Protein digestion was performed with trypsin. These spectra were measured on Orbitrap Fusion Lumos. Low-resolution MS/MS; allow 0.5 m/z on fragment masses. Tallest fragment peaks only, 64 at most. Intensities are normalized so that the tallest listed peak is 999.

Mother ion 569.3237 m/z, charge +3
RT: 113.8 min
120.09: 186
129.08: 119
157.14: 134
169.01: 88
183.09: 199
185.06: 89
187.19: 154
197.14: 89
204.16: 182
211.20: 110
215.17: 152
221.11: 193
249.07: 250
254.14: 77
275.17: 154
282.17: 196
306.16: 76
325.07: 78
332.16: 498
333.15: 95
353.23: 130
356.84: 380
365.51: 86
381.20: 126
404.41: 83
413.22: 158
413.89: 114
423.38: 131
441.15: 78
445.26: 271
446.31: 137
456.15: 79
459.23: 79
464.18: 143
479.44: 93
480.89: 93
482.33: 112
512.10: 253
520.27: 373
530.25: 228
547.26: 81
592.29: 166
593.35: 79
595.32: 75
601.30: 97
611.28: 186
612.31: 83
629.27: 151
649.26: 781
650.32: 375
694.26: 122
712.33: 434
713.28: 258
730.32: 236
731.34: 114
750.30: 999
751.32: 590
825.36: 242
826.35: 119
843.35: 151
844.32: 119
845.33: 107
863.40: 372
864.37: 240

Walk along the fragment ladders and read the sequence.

The uncharged mass of the precursor at m/z 569.3237 (3+) is 1704.949 Da.

Beginning at water plus a proton (19.018), read the y ions from the C-terminus:
y2 204.16: +185.14 = perhaps A + N, or G + K/Q (order unknown)
y3 275.17: +71.01 = A
y4 332.16: +56.99 = G
y5 445.26: +113.10 = L/I
y6 592.29: +147.03 = F
y7 649.26: +56.97 = G
y8 750.30: +101.04 = T
y9 863.40: +113.10 = L/I
Interval from the last y ion to the full peptide (MH+): 842.56 = a gap that this step does not resolve

The b series goes from the N-terminus, and its starting value is a proton (1.007):
b2 249.07: +248.06 = perhaps F + T, or M(+15.99) + T (order unknown)
b4 459.23: +210.16 = perhaps L/I + P (order unknown)
b5 530.25: +71.02 = A
b6 629.27: +99.02 = V
b7 730.32: +101.05 = T
b8 843.35: +113.03 = L/I

Result: {248.06}{210.16}AVTLLTGFLGA{185.14}, incomplete where a mass is shown. I and L are not distinguished.

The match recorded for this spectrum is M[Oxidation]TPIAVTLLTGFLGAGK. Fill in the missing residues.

- M[Oxidation]T: calculated 248.083, observed 248.06
- PI: calculated 210.137, observed 210.16
- GK: calculated 185.116, observed 185.14
Calculated mass 1704.948 Da; observed 1704.949 Da.

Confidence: almost certain
Peak annotations:
y1-H2O 129.08
y2 204.16
b2 249.07
y3 275.17
y7²⁺ 325.07
y4 332.16
b8-H2O²⁺ 413.22
b4-H2O 441.15
y5 445.26
b4 459.23
b10-H2O²⁺ 520.27
b5 530.25
y6 592.29
y6 iso1 593.35
a6 601.30
b6-H2O 611.28
b6-H2O iso1 612.31
b6 629.27
y7 649.26
y7 iso1 650.32
b7-H2O 712.33
b7-H2O iso1 713.28
b7 730.32
b7 iso1 731.34
y8 750.30
y8 iso1 751.32
b8 843.35
y9 863.40
y9 iso1 864.37